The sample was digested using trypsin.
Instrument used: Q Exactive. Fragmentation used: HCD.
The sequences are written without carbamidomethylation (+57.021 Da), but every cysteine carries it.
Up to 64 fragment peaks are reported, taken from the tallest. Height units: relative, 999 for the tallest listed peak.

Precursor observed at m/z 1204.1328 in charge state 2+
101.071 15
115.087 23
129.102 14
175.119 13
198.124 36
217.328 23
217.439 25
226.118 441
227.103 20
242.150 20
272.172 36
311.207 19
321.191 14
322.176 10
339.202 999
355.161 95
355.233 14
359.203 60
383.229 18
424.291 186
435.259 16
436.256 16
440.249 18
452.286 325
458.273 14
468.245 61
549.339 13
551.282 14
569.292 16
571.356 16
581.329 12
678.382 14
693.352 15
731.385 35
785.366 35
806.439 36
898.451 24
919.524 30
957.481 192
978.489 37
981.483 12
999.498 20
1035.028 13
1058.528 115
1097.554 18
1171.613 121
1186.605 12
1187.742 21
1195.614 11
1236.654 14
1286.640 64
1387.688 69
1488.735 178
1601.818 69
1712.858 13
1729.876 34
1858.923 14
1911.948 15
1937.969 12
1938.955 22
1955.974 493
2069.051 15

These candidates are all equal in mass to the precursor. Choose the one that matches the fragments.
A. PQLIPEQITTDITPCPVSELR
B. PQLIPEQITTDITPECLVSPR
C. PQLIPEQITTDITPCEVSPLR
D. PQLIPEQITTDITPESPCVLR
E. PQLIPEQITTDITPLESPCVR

B fits best. How many b and y ions does each candidate match? 22 for A, 27 for B, 23 for C, 23 for D and 22 for E.

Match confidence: 99%
Peak labels: immonium Q 101.071, y1 175.119, a2 198.124, b2 226.118, int(PE) 227.103, int(QL) 242.150, y2 272.172, a3 311.207, b3-18 321.191, b3-17 322.176, b3 339.202, int(PEQ) 355.161, int(QLI) 355.233, y3 359.203, a4 424.291, b4-17 435.259, b4 452.286, y4 458.273, int(IPEQ) 468.245, b5 549.339, int(PEQIT) 569.292, y5 571.356, b6 678.382, y6 731.385, b7 806.439, b8 919.524, y8 957.481, y17^2 978.489, y18^2 1035.028, y9 1058.528, y10 1171.613, precursor-17^2 1195.614, b11 1236.654, y11 1286.640, y12 1387.688, y13 1488.735, y14 1601.818, y15-17 1712.858, y15 1729.876, y16 1858.923, y17-18 1937.969, y17-17 1938.955, y17 1955.974, y18 2069.051